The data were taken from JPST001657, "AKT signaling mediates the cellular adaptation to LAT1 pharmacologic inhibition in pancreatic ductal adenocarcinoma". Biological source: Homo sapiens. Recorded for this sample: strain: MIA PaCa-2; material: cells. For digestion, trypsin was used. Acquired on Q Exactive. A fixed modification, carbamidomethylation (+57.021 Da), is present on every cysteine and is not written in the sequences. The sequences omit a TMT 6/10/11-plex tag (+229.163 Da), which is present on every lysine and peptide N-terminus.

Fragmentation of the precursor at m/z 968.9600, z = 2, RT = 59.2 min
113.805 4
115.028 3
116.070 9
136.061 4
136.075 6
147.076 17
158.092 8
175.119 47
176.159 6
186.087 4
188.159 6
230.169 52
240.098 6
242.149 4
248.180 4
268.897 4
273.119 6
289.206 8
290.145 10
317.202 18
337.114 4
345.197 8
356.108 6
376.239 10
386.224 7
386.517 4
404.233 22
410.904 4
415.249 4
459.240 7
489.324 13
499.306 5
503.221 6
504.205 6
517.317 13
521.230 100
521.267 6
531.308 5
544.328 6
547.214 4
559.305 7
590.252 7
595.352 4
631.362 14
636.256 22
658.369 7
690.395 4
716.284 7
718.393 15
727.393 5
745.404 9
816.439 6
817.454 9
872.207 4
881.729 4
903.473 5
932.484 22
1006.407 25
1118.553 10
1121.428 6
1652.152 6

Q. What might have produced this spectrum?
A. SSINSVDGESPNGSSDR (confident, 99%)

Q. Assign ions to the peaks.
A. y1-NH3 (158.092); y1 (175.119); tag ion (230.169); y2-NH3 (273.119); a1 (289.206); y2 (290.145); b1 (317.202); a2 (376.239); b2-H2O (386.224); b2 (404.233); a3 (489.324); b3-H2O (499.306); y5-NH3 (504.205); b3 (517.317); y5 (521.230); b4 (631.362); a5 (690.395); b5 (718.393); b6 (817.454); b7 (932.484); b9 (1118.553)
Likely also present: GQGSVSASVTEGQQNEQ (2+, m/z 967.97): y1 (147.076); b2 (415.249); b4 (559.305); b5 (658.369); b6 (745.404); b7 (816.439); b8 (903.473)